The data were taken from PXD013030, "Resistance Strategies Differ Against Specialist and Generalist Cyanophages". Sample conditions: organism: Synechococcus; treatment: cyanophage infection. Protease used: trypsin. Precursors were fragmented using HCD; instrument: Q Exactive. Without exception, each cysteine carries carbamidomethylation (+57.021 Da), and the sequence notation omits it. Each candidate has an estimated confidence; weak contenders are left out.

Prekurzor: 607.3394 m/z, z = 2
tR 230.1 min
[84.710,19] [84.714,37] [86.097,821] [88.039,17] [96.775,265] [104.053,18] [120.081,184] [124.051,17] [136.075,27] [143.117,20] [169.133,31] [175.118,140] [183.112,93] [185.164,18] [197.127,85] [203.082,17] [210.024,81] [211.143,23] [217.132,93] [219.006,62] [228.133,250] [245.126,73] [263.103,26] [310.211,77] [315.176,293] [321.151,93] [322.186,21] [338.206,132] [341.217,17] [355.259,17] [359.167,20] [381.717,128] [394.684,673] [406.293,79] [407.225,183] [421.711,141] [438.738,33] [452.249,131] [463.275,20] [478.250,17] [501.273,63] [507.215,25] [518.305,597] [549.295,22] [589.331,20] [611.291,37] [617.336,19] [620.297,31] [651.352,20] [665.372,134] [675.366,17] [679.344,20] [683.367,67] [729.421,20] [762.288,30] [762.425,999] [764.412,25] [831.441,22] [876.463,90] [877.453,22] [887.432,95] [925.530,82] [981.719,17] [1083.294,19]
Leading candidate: (pyro)-QLLNPFPVFR, 99%
Mods: cyclisation to pyroglutamate on the N-terminus
Elemental formula: C60H88N14O13
Theoretical neutral mass: 1212.6655 Da
Mass error: -1.1 ppm
Explained intensity: 58%
Cleavages seen: 6 of 9
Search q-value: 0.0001
Assignments:
86.097: imm L/I
120.081: imm F
175.118: y1+
197.127: a2+
217.132: int(PF-CO)
228.133: int(LN)
245.126: int(PF)
310.211: a3+
322.186: y2+
338.206: b3+
341.217: int(LLN)
359.167: int(NPF)
381.717: y6++
438.738: y7++
452.249: b4+
518.305: y4+
549.295: b5+
665.372: y5+
679.344: b6-NH3+
762.425: y6+
876.463: y7+